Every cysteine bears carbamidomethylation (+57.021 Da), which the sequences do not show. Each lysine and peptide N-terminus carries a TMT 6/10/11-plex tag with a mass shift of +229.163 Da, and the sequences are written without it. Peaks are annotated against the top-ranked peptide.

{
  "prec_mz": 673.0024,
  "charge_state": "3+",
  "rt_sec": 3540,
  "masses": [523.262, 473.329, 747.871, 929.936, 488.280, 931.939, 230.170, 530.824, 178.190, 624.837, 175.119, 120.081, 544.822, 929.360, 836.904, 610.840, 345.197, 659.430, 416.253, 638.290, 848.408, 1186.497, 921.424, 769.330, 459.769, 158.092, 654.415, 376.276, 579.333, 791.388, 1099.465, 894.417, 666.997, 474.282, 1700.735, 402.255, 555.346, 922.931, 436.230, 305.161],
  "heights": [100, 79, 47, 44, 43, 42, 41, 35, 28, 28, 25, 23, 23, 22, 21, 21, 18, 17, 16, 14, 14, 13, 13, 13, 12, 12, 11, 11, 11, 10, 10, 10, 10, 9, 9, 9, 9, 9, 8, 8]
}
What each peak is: 120.081 = immonium F, 158.092 = y1-NH3, 175.119 = y1, 230.170 = cleaved tag, 305.161 = y2-NH3, 345.197 = b1, 416.253 = b3^2, 436.230 = y4, 459.769 = b4^2, 488.280 = b5^2, 523.262 = y5, 544.822 = b6^2, 624.837 = b7^2, 638.290 = y6, 666.997 = precursor-H2O^3, 747.871 = b9^2, 769.330 = y7, 791.388 = b10^2, 836.904 = y13^2, 848.408 = b12^2, 929.360 = y8, 1099.465 = y10, 1186.497 = y11
Proposed peptide: DKESGICMDSGGFR
ID confidence: firm, 99%
Monoisotopic mass: 2015.9810 Da
Mass error: +2.1 ppm
Protein: Secernin-2 (SCRN2, Q96FV2)
Order not shown by the fragments: K2-E3

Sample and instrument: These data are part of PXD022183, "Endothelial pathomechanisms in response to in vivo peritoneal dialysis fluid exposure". The origin of the sample is Homo sapiens. The study examines how exposure to conventional glucose-based peritoneal dialysis fluid changes the proteome of peritoneal vascular endothelium. Omental arterioles were micro-dissected from biopsies of children on peritoneal dialysis and of age-matched controls with normal renal function, then compared by TMT multiplexed proteomics; a parallel in vitro endothelial cell model tested dialysis fluid with and without alanyl-glutamine. Peptides were produced with trypsin as the protease. The mass spectrometer used was Q Exactive, with HCD as the fragmentation method.